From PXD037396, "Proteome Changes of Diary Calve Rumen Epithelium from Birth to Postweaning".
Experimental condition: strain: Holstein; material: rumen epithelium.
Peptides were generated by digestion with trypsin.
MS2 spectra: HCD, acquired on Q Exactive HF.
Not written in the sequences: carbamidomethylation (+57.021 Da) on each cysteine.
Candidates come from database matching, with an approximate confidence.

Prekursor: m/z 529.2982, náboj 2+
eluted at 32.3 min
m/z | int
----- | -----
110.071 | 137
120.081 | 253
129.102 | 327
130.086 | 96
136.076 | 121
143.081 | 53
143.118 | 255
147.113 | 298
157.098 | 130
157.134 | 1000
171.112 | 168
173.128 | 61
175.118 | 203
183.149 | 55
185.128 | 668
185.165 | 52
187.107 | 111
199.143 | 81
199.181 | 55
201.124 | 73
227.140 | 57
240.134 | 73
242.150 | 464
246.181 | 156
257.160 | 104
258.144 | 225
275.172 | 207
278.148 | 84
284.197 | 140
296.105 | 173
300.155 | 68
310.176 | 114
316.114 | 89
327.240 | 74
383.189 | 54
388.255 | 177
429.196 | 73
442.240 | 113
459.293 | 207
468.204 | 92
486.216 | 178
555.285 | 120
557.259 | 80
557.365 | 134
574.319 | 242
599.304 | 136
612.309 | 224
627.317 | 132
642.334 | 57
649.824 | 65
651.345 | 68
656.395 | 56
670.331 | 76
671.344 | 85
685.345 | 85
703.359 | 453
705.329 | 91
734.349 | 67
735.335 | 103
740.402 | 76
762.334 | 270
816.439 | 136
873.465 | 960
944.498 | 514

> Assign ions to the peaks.
y1+ +K at 147.113, y2+ +Q at 275.172, y3+ +L at 388.255, y4+ +A at 459.293, y5+ +D at 574.319, y6+ +E at 703.359, y7+ +L at 816.439, y8+ +G at 873.465, y9+ +A at 944.498, b2+ +LA at 185.128, b3+ +G at 242.150, b6+ +LED at 599.304, b7+ +A at 670.331, y1-H2O+ at 129.102, y1-NH3+ at 130.086, y2-H2O+ at 257.160, y2-NH3+ at 258.144, y6-H2O+ at 685.345, a2+ at 157.134, internal-GL-CO at 143.118, internal-GL at 171.112, internal-GLE at 300.155, internal-EDA at 316.114, internal-LEDA at 429.196

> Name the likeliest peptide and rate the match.
LAGLEDALQK, probability 99%

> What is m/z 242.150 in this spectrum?
It is b3+ at m/z 242.150: the first 3 residues (LAG), charge 1+.

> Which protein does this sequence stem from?
Keratin 6A (KRT6B, A0AAF6ZD56), residues 448 to 457 (shared; other genes: 1).

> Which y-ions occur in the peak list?
y1, y2, y3, y4, y5, y6, y7, y8 and y9.

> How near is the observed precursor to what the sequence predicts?
The calculated m/z comes out at 529.2980, for an error of +0.3 ppm.